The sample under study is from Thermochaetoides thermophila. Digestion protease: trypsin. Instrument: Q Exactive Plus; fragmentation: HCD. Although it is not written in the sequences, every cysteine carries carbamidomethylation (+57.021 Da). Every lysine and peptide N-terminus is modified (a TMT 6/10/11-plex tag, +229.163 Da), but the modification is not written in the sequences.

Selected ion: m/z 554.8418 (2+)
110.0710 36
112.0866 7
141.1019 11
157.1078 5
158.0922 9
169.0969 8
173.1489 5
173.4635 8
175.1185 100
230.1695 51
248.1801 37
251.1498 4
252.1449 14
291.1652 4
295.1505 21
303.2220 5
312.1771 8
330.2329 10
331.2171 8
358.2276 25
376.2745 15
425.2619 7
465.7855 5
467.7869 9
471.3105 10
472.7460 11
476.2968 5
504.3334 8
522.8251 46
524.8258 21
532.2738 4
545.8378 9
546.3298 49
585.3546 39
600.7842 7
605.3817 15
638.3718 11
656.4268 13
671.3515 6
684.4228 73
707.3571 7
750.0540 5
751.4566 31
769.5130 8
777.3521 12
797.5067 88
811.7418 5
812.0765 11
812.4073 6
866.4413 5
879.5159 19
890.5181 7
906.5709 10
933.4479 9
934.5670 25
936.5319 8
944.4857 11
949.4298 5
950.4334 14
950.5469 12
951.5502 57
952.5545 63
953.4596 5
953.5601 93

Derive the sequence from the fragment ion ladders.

The neutral mass is 1107.669 Da for the 2+ precursor at m/z 554.8418.

y series, reading in from the C-terminus, initial value water plus a proton (19.018):
y1 175.1185: +156.1007 = R
y2 312.1771: +137.0586 = H
y3 425.2619: +113.0848 = L/I
y5 638.3718: +213.1099 = a mass that would fit G + R, or N + V
y6 751.4566: +113.0848 = L/I
Mass difference, last y ion to MH+: 357.22 = Q with the terminal +229.16

The b series goes from the N-terminus, and its starting value is a proton (1.007):
b1 358.2276: +357.2203 = Q with the terminal +229.16
b2 471.3105: +113.0829 = L/I
b3 585.3546: +114.0441 = N
b4 684.4228: +99.0682 = V
b5 797.5067: +113.0839 = L/I
b6 934.5670: +137.0603 = H
What is left from the last b ion to MH+ less water: 156.10 = R

Matched to QLNVIHR, 1107.672 Da calc. The mass differences alone cannot distinguish L from I.

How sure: confident, 99%
Interpreted peaks: 110.07 (imm. H), 112.09 (imm. R-NH3), 157.11 (y1-H2O), 158.09 (y1-NH3), 175.12 (y1), 230.17 (tag ion), 251.15 (internal IH), 295.15 (y2-NH3), 312.18 (y2), 330.23 (a1), 358.23 (b1), 425.26 (y3), 467.79 (b6 2+), 471.31 (b2), 545.84 (p-H2O 2+), 546.33 (p-NH3 2+), 585.35 (b3), 638.37 (y5), 656.43 (a4), 684.42 (b4), 751.46 (y6), 769.51 (a5), 797.51 (b5), 906.57 (a6), 934.57 (b6)